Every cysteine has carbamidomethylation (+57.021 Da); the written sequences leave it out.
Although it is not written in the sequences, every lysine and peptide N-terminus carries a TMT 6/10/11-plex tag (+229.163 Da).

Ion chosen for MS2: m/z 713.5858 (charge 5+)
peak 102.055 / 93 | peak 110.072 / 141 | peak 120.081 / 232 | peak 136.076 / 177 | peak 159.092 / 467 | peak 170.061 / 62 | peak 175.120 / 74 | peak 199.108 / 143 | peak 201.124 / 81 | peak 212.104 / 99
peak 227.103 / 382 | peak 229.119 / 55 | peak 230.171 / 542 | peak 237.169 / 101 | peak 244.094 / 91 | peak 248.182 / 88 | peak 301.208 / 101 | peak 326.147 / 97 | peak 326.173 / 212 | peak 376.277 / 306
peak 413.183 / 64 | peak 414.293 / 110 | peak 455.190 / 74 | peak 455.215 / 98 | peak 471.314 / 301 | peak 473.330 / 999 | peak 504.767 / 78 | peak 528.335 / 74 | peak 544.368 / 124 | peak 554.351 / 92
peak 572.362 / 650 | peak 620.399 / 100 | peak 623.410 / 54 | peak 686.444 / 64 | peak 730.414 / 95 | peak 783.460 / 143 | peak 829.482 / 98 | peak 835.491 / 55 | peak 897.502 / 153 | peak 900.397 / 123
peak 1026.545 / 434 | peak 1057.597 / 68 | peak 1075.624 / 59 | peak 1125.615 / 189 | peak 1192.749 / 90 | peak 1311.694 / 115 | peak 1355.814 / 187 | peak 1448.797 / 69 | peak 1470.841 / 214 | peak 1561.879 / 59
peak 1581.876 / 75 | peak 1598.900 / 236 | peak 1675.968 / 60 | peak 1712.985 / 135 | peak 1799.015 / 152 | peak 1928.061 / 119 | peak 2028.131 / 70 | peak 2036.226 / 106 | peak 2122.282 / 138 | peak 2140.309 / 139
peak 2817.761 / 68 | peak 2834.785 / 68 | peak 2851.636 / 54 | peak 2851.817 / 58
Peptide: ALGTPNNEVWPEVESLQDYKNTFPK
Confidence: 0.99
Precursor error: +0.3 ppm; Cleavages seen: 19 of 24; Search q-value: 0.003
Assignments:
peak 102.055 / 93 = imm E | peak 110.072 / 141 = n/a | peak 120.081 / 232 = imm F | peak 136.076 / 177 = imm Y | peak 159.092 / 467 = imm W | peak 170.061 / 62 = n/a | peak 175.120 / 74 = n/a | peak 199.108 / 143 = int TP | peak 201.124 / 81 = int SL | peak 212.104 / 99 = int PN
peak 227.103 / 382 = int PE | peak 229.119 / 55 = int EV | peak 230.171 / 542 = whole tag | peak 237.169 / 101 = y2++ | peak 244.094 / 91 = int NE | peak 248.182 / 88 = n/a | peak 301.208 / 101 = b1 | peak 326.147 / 97 = int PNN | peak 326.173 / 212 = int PEV | peak 376.277 / 306 = y1
peak 413.183 / 64 = int WPE | peak 414.293 / 110 = b2 | peak 455.190 / 74 = int PNNE | peak 455.215 / 98 = int PEVE | peak 471.314 / 301 = b3 | peak 473.330 / 999 = y2 | peak 504.767 / 78 = n/a | peak 528.335 / 74 = n/a | peak 544.368 / 124 = a4 | peak 554.351 / 92 = b4-H2O
peak 572.362 / 650 = b4 | peak 620.399 / 100 = y3 | peak 623.410 / 54 = n/a | peak 686.444 / 64 = n/a | peak 730.414 / 95 = n/a | peak 783.460 / 143 = b6 | peak 829.482 / 98 = n/a | peak 835.491 / 55 = y5 | peak 897.502 / 153 = b7 | peak 900.397 / 123 = n/a
peak 1026.545 / 434 = b8 | peak 1057.597 / 68 = n/a | peak 1075.624 / 59 = n/a | peak 1125.615 / 189 = b9 | peak 1192.749 / 90 = y6 | peak 1311.694 / 115 = b10 | peak 1355.814 / 187 = y7 | peak 1448.797 / 69 = n/a | peak 1470.841 / 214 = y8 | peak 1561.879 / 59 = n/a
peak 1581.876 / 75 = y9-NH3 | peak 1598.900 / 236 = y9 | peak 1675.968 / 60 = n/a | peak 1712.985 / 135 = n/a | peak 1799.015 / 152 = y11 | peak 1928.061 / 119 = y12 | peak 2028.131 / 70 = n/a | peak 2036.226 / 106 = n/a | peak 2122.282 / 138 = n/a | peak 2140.309 / 139 = n/a
peak 2817.761 / 68 = n/a | peak 2834.785 / 68 = n/a | peak 2851.636 / 54 = n/a | peak 2851.817 / 58 = n/a

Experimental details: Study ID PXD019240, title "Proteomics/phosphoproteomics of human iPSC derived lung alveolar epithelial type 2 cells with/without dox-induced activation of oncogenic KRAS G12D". The sample under study is from Homo sapiens. Recorded for this sample: strain: iPSC line with NKX2-1 GFP and SFTPC tdTomato reporters; material: iPSC-derived alveolar epithelial type 2 cells; genotype: doxycycline-inducible KRAS G12D in AAVS1; extract: whole proteome; tmt mix: doxycycline vs vehicle. The peptides result from digestion with trypsin. The instrument was Q Exactive HF-X. Fragment peaks have been charge-reduced to 1+ wherever their charge could be determined.